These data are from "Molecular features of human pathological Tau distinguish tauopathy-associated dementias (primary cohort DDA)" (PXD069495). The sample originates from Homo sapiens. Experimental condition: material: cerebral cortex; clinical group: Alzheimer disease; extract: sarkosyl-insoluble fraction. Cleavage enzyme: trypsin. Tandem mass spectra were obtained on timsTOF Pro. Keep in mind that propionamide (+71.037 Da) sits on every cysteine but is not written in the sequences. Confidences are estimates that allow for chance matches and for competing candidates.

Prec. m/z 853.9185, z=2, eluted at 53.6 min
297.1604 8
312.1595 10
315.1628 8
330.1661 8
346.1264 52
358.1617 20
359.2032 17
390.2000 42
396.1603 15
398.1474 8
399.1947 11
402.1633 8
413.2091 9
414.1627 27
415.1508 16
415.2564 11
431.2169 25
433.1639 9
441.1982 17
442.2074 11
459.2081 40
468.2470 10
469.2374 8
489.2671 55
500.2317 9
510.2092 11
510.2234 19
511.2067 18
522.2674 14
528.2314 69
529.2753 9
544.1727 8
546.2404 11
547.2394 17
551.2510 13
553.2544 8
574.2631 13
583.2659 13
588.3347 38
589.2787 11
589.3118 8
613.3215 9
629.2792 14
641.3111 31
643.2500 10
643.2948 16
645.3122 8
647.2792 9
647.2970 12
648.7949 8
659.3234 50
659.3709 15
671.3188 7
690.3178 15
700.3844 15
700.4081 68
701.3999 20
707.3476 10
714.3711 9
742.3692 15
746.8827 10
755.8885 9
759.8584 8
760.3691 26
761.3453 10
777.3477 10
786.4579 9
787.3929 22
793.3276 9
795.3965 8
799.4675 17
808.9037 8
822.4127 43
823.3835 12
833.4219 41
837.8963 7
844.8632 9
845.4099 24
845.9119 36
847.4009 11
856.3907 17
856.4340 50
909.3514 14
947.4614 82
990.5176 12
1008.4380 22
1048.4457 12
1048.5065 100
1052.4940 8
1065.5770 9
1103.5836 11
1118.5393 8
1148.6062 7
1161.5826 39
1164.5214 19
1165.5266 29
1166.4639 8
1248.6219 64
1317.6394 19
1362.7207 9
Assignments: y3 (390.2000), y4 (489.2671), y5 (588.3347), y6 (659.3709), y7 (833.4219), y8 (947.4614), y9 (1048.5065), y10 (1161.5826), y11 (1248.6219), b3 (346.1264), b4 (459.2081), b5 (546.2404), b6 (659.3234), b7 (760.3691), b12 (1317.6394), b4-H2O (441.1982), b5-H2O (528.2314), b6-H2O (641.3111), b7-H2O (742.3692), parent-NH3^2 (845.4099), int(ELS) (330.1661), int(DEL) (358.1617), int(LSLT) (415.2564), parent-NH3^2 iso1 (845.9119)
Leading candidate: TDELSLTNCAVVNEK
ID confidence: high, 99%
Monoisotopic mass: 1705.8193 Da; Bond coverage: 10 of 14; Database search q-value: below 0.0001; From protein: Vesicle-fusing ATPase (NSF, P46459); Location: 13-27; Measured neutral mass: 1705.822 Da; Specificity: one end was not made by the enzyme; Residues whose order the peaks leave open: T1-E3, N13-K15